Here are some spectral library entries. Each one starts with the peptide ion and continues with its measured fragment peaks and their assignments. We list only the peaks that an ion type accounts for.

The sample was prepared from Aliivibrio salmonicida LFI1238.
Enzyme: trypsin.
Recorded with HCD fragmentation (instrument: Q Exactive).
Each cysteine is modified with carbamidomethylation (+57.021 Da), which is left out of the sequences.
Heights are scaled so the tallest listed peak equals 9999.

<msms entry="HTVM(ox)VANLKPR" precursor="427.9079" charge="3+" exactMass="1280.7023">
<mass_to_charge>110.071 112.087 158.092 173.128 175.119 183.113 201.123 239.114 243.112 255.145 272.171 338.182 400.267 406.575 421.218 485.217 513.349 584.285 627.393 698.432</mass_to_charge>
<RelativeIntensity>9999 727 689 1102 4318 1005 959 1218 1488 708 3315 1198 1640 882 1255 2617 1401 1081 2802 1393</RelativeIntensity>
<label>"H immonium" "R-NH3 immonium" "y1-NH3" "int TV-CO" "y1" "int TV-H2O" "int TV" "b2" "b4 2+" "y2-NH3" "y2" "b3" "y3" "p-CH4SO 3+" "b4-CH4SO" "b4" "y4" "b5" "y5" "y6"</label>
</msms>
Certainty: very strong, 99%

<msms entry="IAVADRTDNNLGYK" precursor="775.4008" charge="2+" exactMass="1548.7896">
<mass_to_charge>129.102 130.086 136.076 147.113 157.133 185.128 284.197 292.164 310.176 367.197 480.281 535.764 540.775 626.361 683.339 708.366 718.859 766.395 766.890 842.436 956.478 1042.523 1070.521 1080.544 1155.609 1183.606 1212.630 1240.627 1249.589 1266.611 1375.695 1403.692</mass_to_charge>
<RelativeIntensity>8016 5739 9745 9867 3724 8728 2116 1364 6771 9999 2523 1916 3685 846 2164 2676 1908 1261 3063 4501 1929 1287 5327 846 3970 3764 1122 8016 862 1348 2065 3187</RelativeIntensity>
<label>"y1-H2O" "y1-NH3" "Y immonium" "y1" "a2" "b2" "b3" "y2-H2O" "y2" "y3" "y4" "b10 2+" "y9 2+" "b6" "y12 2+" "y6" "y13 2+" "p-H2O 2+" "p-NH3 2+" "b8" "b9" "a10" "b10" "y9" "a11" "b11" "a12" "b12" "y11-NH3" "y11" "a13" "b13"</label>
</msms>
Certainty: very strong, 99%

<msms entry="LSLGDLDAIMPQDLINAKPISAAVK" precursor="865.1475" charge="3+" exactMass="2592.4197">
<mass_to_charge>183.113 201.123 226.118 229.118 246.181 286.140 296.197 300.155 341.145 373.171 401.166 415.182 440.250 454.229 468.246 475.288 486.256 539.318 567.314 685.424 767.394 782.956 813.518 848.477 884.556 998.604 1111.683 1224.769 1339.797 1564.906</mass_to_charge>
<RelativeIntensity>1711 5278 2683 2213 1485 4990 2138 5649 6371 2129 1451 1195 2185 3376 2384 1504 1993 1412 1625 7045 1240 9999 2191 4409 1593 4270 2292 1302 1289 5707</RelativeIntensity>
<label>"b2-H2O" "b2" "int PQ" "int DL" "y2" "int LGD" "b3-H2O" "int LDA" "int PQD" "int SLGD" "int GDLD" "int DLDA" "int PISAA" "int PQDL" "b5-H2O" "y5" "b5" "int PISAAV" "int PQDLI" "y7" "b8-H2O" "y15 2+" "y8" "y16 2+" "y9" "y10" "y11" "y12" "y13" "y15"</label>
</msms>
Certainty: very strong, 99%

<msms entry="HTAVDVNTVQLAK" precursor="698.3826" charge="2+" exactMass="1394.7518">
<mass_to_charge>101.071 110.071 129.102 130.086 145.097 147.113 173.092 211.119 218.150 221.103 239.113 310.151 331.234 409.218 410.701 442.265 459.292 460.234 524.242 689.377 773.452 820.395 838.403 987.547 1157.651</mass_to_charge>
<RelativeIntensity>1102 9999 3210 933 869 1808 786 939 1605 529 4567 550 591 373 467 443 768 561 464 1712 390 688 370 419 909</RelativeIntensity>
<label>"Q immonium" "H immonium" "y1-H2O" "y1-NH3" "int TA-CO" "y1" "int TA" "a2" "y2" "b2-H2O" "b2" "b3" "y3" "b4" "b8-H2O 2+" "y4-NH3" "y4" "b9-H2O 2+" "b5" "p-H2O 2+" "y7" "b8-H2O" "b8" "y9" "y11"</label>
</msms>
Certainty: very strong, 99%

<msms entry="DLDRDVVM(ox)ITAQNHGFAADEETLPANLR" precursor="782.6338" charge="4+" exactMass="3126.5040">
<mass_to_charge>245.077 283.140 285.671 396.224 402.246 473.283 480.726 553.309 570.336 615.273 683.420 714.343 784.467 813.408 841.407 913.510 914.935 950.455 960.445 985.973 1043.484 1073.531 1108.008 1172.529 1214.048</mass_to_charge>
<RelativeIntensity>408 568 1463 242 323 804 315 534 9999 297 892 421 1090 929 254 287 545 573 569 495 1013 342 646 396 649</RelativeIntensity>
<label>"int DE" "int PAN" "y5 2+" "int LPAN" "y3" "y4" "b8 2+" "y5-NH3" "y5" "b5" "y6" "b6" "y7" "b7" "b15 2+" "y8" "b16 2+" "b17 2+" "b8" "b18 2+" "b19 2+" "b9" "b20 2+" "b21 2+" "b22-H2O 2+"</label>
</msms>
Certainty: very strong, 99%